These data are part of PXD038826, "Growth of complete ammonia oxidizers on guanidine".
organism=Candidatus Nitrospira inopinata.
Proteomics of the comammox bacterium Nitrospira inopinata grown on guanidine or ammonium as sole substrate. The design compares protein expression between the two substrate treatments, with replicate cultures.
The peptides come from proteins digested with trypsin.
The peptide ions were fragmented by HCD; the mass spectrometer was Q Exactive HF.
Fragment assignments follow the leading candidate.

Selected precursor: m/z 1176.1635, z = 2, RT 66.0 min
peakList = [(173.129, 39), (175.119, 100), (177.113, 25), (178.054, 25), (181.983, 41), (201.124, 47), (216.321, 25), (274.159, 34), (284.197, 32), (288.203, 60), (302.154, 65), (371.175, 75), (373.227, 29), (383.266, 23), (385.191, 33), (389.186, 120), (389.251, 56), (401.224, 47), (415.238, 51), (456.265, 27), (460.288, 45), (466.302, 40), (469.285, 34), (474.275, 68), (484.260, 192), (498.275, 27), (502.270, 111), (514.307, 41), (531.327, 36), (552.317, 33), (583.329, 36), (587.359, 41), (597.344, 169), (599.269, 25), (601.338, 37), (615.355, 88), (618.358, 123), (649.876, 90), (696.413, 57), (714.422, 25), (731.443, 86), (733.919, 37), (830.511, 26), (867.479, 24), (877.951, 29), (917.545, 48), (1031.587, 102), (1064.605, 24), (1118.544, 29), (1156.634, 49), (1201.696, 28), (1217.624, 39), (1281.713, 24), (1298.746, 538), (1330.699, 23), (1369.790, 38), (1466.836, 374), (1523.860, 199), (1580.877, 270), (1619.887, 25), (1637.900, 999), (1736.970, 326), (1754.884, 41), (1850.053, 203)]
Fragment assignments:
- a2, 173.129
- y1, 175.119
- b2, 201.124
- internal GIL, 284.197
- y2, 288.203
- internal MGI, 302.154
- b4-H2O, 371.175
- internal GILV, 383.266
- b4, 389.186
- y3, 389.251
- internal VMGI, 401.224
- internal MGIL, 415.238
- y4, 460.288
- a5, 474.275
- b5-H2O, 484.260
- b5, 502.270
- y5, 531.327
- a6, 587.359
- b6-H2O, 597.344
- b6, 615.355
- y6, 618.358
- y13^2+, 649.876
- b7-H2O, 696.413
- b7, 714.422
- y7, 731.443
- y15^2+, 733.919
- y8, 830.511
- b10-H2O, 867.479
- y9, 917.545
- y10, 1031.587
- y12, 1201.696
- y13-NH3, 1281.713
- y13, 1298.746
- y14, 1369.790
- y15, 1466.836
- y16, 1523.860
- y17, 1580.877
- y18-H2O, 1619.887
- y18, 1637.900
- y19, 1736.970
- y20, 1850.053
Matches:
- TVMGILVGGGPAPGINSVISAATIR (very high)
Modifications: none
Elemental formula: C103H179N29O31S
Monoisotopic mass: 2350.3043 Da
Mass error: +3.5 ppm
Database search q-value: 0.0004
Protein's organism: Candidatus Nitrospira
Neutral mass: 2350.312 Da